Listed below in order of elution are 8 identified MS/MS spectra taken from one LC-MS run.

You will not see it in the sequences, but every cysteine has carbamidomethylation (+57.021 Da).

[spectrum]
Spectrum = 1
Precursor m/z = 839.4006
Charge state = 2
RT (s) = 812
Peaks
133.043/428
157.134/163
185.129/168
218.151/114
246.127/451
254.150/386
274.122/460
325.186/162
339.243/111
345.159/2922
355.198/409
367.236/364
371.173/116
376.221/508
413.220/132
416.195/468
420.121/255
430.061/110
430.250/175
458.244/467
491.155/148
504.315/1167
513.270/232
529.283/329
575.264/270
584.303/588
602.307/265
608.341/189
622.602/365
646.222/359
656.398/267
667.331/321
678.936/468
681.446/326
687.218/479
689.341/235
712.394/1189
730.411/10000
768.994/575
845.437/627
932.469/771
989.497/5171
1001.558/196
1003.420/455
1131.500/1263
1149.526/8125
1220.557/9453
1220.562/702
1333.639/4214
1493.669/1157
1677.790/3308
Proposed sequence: ALCLACGSDPEKGTAK (prob. 99%)
Modifications: only the fixed ones | Molecular formula: C68H116N20O25S2
Peak annotations:
imm. C(cam)	133.043
a2+	157.134
b2+	185.129
y2+	218.151
internal LC-CO	246.127
internal LC	274.122
b3+	345.159
internal PEK	355.198
y4+	376.221
internal CGSD	420.121
a4+	430.250
b4+	458.244
y5+	504.315
internal PEKGT	513.270
b5+	529.283
y11++	575.264
internal PEKGTA	584.303
y13++	667.331
y7-H2O+	712.394
y7+	730.411
y8+	845.437
y9+	932.469
y10+	989.497
y11-H2O+	1131.500
y11+	1149.526
y12+	1220.557
y13+	1333.639
y14+	1493.669
precursor+	1677.790

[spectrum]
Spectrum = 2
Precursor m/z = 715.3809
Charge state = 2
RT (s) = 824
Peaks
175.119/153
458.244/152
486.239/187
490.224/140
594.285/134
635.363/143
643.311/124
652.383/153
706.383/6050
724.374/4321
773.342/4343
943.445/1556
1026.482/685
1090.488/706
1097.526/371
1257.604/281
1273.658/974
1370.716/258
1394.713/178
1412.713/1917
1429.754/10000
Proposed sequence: RPAANVDPYTVAR (prob. 90%)
Modifications: none | Molecular formula: C62H100N20O19
Peak annotations:
y1+	175.119
y6+	706.383
b7+	724.374
y12+	1273.658
precursor+	1429.754
Probable co-eluting peptide: GDPAM(+15.99)GLPADDEAR/2 at m/z 715.81, with y4+ 490.224, y7+ 773.342, y9+ 943.445, y10+ 1090.488

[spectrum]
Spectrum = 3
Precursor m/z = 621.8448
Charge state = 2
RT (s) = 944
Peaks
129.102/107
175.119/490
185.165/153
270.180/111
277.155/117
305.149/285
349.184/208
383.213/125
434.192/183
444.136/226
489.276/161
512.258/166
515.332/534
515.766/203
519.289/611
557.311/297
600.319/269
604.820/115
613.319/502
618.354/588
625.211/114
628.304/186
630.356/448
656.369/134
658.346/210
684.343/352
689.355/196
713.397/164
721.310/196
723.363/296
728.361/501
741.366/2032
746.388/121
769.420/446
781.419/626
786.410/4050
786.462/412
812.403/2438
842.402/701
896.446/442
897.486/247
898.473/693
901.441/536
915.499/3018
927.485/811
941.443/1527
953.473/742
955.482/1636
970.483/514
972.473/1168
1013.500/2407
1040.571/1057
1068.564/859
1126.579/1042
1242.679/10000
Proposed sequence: VLDERDNLIR (prob. 99%)
Modifications: none | Molecular formula: C52H91N17O18 | Source protein: ATP synthase subunit b', chloroplastic (ATPF2, A8J785)
Peak annotations:
y1+	175.119
a2+	185.165
y4+	515.332
y8++	515.766
b5+	613.319
y5+	630.356
b6+	728.361
y6-NH3+	769.420
y6+	786.462
b7+	842.402
y7-H2O+	897.486
y7-NH3+	898.473
y7+	915.499
a8+	927.485
b8+	955.482
y8-NH3+	1013.500
a9+	1040.571
b9+	1068.564
y9-NH3+	1126.579
precursor+	1242.679

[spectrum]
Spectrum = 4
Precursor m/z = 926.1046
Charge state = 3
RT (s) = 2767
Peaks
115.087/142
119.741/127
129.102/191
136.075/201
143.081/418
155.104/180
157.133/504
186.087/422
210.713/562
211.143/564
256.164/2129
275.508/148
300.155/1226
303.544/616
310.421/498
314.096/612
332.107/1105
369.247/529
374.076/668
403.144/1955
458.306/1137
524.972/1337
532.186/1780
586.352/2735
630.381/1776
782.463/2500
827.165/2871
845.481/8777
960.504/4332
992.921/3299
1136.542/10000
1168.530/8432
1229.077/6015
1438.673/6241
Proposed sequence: AALADPSNSVHQM(+15.99)WEYDSQTALVAR (prob. 90%)
Modifications: oxidation on M13 | Molecular formula: C119H182N34O41S | Source protein: Mitochondrial NADH:ubiquinone oxidoreductase 32 kDa subunit (Gclp1, Q6S7R7)
Peak annotations:
a2+	115.087
imm. Y	136.075
b2+	143.081
b3+	256.164
internal LAD	300.155
y4+	458.306
y6+	630.381
y8+	845.481
y9+	960.504
y12+	1438.673

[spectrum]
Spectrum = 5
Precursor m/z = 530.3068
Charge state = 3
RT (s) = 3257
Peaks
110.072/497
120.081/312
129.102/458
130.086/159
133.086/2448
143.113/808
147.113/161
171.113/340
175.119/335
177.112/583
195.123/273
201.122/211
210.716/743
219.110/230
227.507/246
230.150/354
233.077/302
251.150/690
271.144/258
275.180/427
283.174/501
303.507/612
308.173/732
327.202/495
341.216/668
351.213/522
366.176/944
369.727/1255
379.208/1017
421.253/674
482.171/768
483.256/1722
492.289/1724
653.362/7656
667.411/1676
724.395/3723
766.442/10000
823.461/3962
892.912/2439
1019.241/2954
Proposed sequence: APTKPTGIVAGLHLDV (prob. 90%)
Modifications: none | Molecular formula: C72H121N19O21 | Source protein: Uncharacterized protein (CHLRE_01g002500v5, A0A2K3E4T1)
Peak annotations:
imm. H	110.072
internal GI	171.113
internal TK	230.150
internal LH	251.150
internal GLH	308.173
internal PTK	327.202
internal GIVA	341.216
internal HLD	366.176
internal AGLH	379.208
internal GLHL	421.253
y4+	483.256
b7+	653.362
y7+	724.395
b8+	766.442
y8+	823.461

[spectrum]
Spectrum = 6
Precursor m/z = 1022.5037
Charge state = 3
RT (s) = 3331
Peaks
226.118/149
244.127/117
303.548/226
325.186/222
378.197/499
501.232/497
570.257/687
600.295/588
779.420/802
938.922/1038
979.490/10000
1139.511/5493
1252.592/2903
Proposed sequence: AATEQVGQDKPVQIANYLCPGNYAVSGSK (prob. 90%)
Modifications: only the fixed ones | Molecular formula: C132H209N37O45S | Source protein: Malonyl-CoA:ACP transacylase (MAT) domain-containing protein (CHLRE_14g621650v5, A0A2K3CY26)
Peak annotations:
b3-H2O+	226.118
b3+	244.127
internal PVQ	325.186
y4+	378.197
b5+	501.232
y11++	570.257
b6+	600.295
y10+	979.490
y11+	1139.511
y12+	1252.592

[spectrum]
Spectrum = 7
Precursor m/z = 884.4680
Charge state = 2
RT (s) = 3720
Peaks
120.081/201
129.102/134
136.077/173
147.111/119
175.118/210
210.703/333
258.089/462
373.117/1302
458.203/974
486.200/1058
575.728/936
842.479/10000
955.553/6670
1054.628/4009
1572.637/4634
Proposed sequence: VEPCDIVLPVPTVSSR (prob. 90%)
Modifications: only the fixed ones | Molecular formula: C77H130N20O25S | Source protein: Uncharacterized protein (CHLRE_12g534450v5, A8IVP1)
Peak annotations:
y1+	175.118
internal PC	258.089
internal PCD	373.117
a4+	458.203
b4+	486.200
y9+	955.553
y10+	1054.628

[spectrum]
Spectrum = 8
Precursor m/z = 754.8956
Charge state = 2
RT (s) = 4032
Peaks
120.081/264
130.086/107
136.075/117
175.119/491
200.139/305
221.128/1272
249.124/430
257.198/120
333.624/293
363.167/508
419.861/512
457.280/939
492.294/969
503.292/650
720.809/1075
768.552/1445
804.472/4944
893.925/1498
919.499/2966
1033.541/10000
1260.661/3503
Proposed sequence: TFNLNDAQIFVAR (prob. 99%)
Modifications: none | Molecular formula: C68H105N19O20 | Source protein: Uncharacterized protein (CHLRE_10g452450v5, A0A2K3DB95)
Peak annotations:
imm. F	120.081
y1+	175.119
a2+	221.128
b2+	249.124
b3+	363.167
y4+	492.294
y7+	804.472
y8+	919.499
y9+	1033.541
y11+	1260.661

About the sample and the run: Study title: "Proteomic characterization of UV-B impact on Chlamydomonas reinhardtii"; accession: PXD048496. Species of origin: Chlamydomonas reinhardtii. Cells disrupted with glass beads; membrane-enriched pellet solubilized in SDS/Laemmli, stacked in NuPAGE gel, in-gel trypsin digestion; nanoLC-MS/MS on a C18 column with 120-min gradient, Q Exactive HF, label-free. Experimental condition: material: cells, membrane-enriched pellet; treatment: UV-B; time: 16 h; medium: High Salt Medium. Enzyme used for proteolysis: trypsin. Note that the instrument was Q Exactive HF.